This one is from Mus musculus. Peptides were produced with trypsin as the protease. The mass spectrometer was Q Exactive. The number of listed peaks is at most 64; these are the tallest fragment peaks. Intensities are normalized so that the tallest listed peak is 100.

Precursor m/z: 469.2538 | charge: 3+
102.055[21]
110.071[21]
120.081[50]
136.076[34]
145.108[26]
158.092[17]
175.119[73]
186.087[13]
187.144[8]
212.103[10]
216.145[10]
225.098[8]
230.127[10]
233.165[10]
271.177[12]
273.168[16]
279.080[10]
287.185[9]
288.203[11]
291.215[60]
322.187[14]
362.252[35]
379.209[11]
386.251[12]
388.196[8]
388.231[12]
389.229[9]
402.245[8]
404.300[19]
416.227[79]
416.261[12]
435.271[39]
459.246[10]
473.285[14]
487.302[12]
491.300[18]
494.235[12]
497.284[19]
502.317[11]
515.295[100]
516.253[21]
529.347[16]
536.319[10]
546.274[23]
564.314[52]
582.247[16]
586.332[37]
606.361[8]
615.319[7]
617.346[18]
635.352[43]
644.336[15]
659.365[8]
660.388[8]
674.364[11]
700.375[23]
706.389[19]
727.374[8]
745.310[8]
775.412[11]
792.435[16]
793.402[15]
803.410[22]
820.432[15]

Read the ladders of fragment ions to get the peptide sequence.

The 3+ precursor ion, m/z 469.2538, has neutral mass 1404.740 Da.

y ladder (C-terminus first), start = water + proton (19.018):
y1 175.119: +156.101 = R
y2 288.203: +113.084 = L/I
y3 435.271: +147.068 = F
y4 564.314: +129.043 = E
y5 635.352: +71.038 = A
y6 706.389: +71.037 = A
y7 820.432: +114.043 = N
Mass difference, last y ion to MH+: 585.31 = a stretch that the mass alone does not identify

We read the b series from the N-terminus, starting from a proton (1.007):
b1 216.145: +215.138 = A with the terminal +144.10
b2 287.185: +71.040 = A
b3 416.227: +129.042 = E
b4 515.295: +99.068 = V
b5 586.332: +71.037 = A
b6 700.375: +114.043 = N

We match the spectrum to [iTRAQ4plex]-AAEVANAAEFIR, calculated mass 1404.748 Da. The masses do not tell L from I, so that choice is not read from the ladders.

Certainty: 99%
Fragment matches: 175.119 (y1) | 288.203 (y2) | 435.271 (y3) | 564.314 (y4) | 635.352 (y5) | 706.389 (y6) | 820.432 (y7) | 216.145 (b1) | 287.185 (b2) | 416.227 (b3) | 515.295 (b4) | 586.332 (b5) | 700.375 (b6) | 158.092 (y1-NH3) | 271.177 (y2-NH3) | 617.346 (y5-H2O) | 803.410 (y7-NH3) | 497.284 (b4-H2O) | 388.231 (a3) | 487.302 (a4) | 186.087 (internal-AN) | 102.055 (imm. E) | 120.081 (imm. F) | 145.108 (tag ion)